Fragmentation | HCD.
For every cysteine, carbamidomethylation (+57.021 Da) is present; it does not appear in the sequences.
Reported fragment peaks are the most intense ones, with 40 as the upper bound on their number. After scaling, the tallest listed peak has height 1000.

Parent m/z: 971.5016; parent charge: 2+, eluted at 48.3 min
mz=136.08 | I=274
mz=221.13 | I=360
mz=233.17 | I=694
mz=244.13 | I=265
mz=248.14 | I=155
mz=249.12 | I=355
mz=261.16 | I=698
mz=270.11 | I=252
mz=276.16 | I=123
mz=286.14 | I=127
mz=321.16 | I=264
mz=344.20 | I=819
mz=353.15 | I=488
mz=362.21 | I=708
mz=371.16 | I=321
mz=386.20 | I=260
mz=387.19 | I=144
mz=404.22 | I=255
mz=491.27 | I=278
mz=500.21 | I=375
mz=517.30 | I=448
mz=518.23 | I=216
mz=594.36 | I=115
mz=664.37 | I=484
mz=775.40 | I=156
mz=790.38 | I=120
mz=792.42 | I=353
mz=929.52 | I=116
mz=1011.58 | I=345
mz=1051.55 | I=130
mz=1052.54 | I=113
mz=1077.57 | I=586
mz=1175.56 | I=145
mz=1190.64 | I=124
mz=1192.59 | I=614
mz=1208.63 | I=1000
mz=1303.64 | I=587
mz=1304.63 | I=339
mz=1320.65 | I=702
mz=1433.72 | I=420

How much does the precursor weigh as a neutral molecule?
From (m/z − 1.00728) × 2 we get 1940.989 Da.

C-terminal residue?
Lysine (K)

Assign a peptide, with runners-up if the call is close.
FLTFLQDGEVQFLQEK (confidence 99%)

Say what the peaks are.
  344.20 b3-18
  362.21 b3
  1320.65 y11
  261.16 b2
  233.17 a2
  1192.59 y10
  1303.64 y11-17
  1077.57 y9
  664.37 y5
  517.30 y4
  1433.72 y12
  221.13 internal-TF-28
  249.12 internal-TF
  792.42 y6
  491.27 b4-18
  386.20 y3-18
  404.22 y3
  775.40 y6-17
  1175.56 y10-17
  387.19 y3-17
  286.14 internal-GEV
  276.16 y2

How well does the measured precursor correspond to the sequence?
Compared with the calculated m/z (971.5015), the error amounts to +0.1 ppm.

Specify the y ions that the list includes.
y2, y3, y4, y5, y6, y9, y10, y11 and y12.